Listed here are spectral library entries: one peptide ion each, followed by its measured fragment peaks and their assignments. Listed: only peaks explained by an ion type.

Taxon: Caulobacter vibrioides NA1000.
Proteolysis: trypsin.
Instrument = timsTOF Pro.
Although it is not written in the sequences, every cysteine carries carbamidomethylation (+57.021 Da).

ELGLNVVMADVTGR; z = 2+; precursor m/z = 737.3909
848.427 [100%] (y8),
749.362 [89%] (y7),
608.333 [63%] (b6-H2O),
1061.546 [53%] (y10),
618.324 [46%] (y6),
947.497 [30%] (y9),
547.287 [24%] (y5),
509.275 [21%] (b5-H2O),
725.418 [21%] (b7),
300.153 [16%] (b3),
1231.639 [15%] (y12),
527.281 [14%] (b5),
626.346 [11%] (b6),
707.419 [9%] (b7-H2O),
728.881 [8%] (prec-NH3²⁺),
839.443 [8%] (b8-NH3),
708.396 [6%] (b7-NH3),
395.229 [4%] (b4-H2O),
282.142 [4%] (b3-H2O)
Match probability: 99%

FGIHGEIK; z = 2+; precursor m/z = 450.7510
583.318 [100%] (y5),
641.307 [82%] (b6),
753.426 [73%] (y7),
437.214 [62%] (internal IHGE),
446.261 [59%] (y4),
377.219 [46%] (y7²⁺),
389.239 [31%] (y3),
260.195 [26%] (y2),
427.245 [21%] (a4),
324.130 [19%] (internal HGE),
455.234 [14%] (b4)
Match probability: 98%

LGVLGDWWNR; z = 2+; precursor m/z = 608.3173
833.367 [100%] (y6),
661.322 [27%] (y4),
1215.624 [22%] (prec),
776.349 [21%] (y5),
1102.536 [20%] (y9),
270.180 [16%] (b3),
475.244 [12%] (y3),
946.453 [9%] (y7),
472.216 [6%] (internal LGDW),
523.263 [5%] (y8²⁺),
383.265 [4%] (b4),
355.272 [4%] (a4),
741.394 [4%] (b7),
1045.520 [4%] (y8),
385.210 [3%] (internal VLGD),
242.184 [2%] (a3),
599.310 [2%] (prec-H2O²⁺),
927.477 [2%] (b8)
Match probability: 99%

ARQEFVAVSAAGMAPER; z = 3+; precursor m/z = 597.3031
660.311 [100%] (y6),
802.415 [82%] (b7),
731.351 [50%] (y7),
731.381 [39%] (b6),
901.486 [38%] (b8),
472.251 [34%] (y4),
603.288 [21%] (y5),
889.415 [19%] (y9),
486.258 [13%] (b9-NH3²⁺),
632.311 [13%] (b5),
401.710 [10%] (b7²⁺),
802.386 [10%] (y8),
774.426 [8%] (a7),
1059.525 [8%] (y11),
384.186 [7%] (y3-NH3),
703.387 [6%] (a6),
594.308 [5%] (b12²⁺),
615.281 [5%] (b5-NH3)
Match probability: 99%

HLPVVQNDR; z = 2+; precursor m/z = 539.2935
827.435 [100%] (y7),
251.148 [16%] (b2),
223.154 [10%] (a2),
532.245 [6%] (y4),
631.318 [6%] (y5),
940.526 [5%] (y8),
810.407 [3%] (y7-NH3),
515.223 [1%] (y4-NH3),
546.342 [1%] (b5)
Match probability: 99%